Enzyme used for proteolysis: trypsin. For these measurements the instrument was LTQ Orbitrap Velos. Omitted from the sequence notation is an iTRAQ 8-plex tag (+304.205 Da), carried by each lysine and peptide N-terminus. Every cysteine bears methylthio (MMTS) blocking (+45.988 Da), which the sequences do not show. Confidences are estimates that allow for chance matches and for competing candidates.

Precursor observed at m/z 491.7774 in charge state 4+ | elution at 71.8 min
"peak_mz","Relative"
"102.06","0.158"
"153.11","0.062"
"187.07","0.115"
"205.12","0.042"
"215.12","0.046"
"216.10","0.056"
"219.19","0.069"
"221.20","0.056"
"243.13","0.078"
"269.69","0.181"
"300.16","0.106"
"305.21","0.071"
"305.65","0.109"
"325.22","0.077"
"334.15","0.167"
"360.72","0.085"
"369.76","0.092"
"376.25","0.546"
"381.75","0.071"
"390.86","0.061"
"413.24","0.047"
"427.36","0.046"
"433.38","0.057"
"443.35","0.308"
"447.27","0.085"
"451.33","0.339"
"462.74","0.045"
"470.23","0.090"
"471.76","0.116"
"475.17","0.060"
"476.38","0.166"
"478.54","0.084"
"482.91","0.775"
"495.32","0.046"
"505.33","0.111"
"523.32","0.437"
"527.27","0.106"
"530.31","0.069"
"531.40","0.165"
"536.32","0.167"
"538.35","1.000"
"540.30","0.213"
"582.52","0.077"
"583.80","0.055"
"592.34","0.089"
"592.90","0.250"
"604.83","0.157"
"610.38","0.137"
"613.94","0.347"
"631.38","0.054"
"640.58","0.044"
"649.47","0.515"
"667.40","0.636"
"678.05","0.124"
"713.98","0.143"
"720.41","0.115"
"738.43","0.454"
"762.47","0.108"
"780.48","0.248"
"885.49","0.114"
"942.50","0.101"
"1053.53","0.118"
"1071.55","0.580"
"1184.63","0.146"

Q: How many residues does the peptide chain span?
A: 12 residues.

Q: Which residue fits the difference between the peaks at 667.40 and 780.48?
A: Gap of 113.08 observed, consistent with residue mass 113.08 for leucine or isoleucine (L/I).

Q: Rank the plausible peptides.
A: AFSQFGEILESK (very high, 99%)

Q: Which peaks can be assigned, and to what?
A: 102.06 imm. E | 187.07 int(GE) | 216.10 int(SQ) | 269.69 y2^2 | 300.16 int(GEI) | 334.15 int(FGE) | 376.25 b1 | 381.75 y4-18^2 | 413.24 int(GEIL) | 451.33 y1 | 495.32 a2 | 523.32 b2 | 538.35 y2 | 592.34 b3-18 | 667.40 y3 | 720.41 b4-18 | 738.43 b4 | 762.47 y4-18 | 780.48 y4 | 885.49 b5 | 942.50 b6 | 1053.53 b7-18 | 1071.55 b7 | 1184.63 b8

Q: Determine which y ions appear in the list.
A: y1, y2, y3 and y4.

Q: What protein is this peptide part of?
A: Glycine-rich RNA-binding protein GRP1A (GRP1_1, A0A438C0X4), residues 27 to 38 (other genes whose proteins hold it: 2).

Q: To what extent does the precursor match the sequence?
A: From the calculated m/z, 491.7792, an error of -3.6 ppm follows.

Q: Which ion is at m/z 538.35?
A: The identity of the m/z 538.35 peak is y2: the last 2 residues (SK), charge 1+.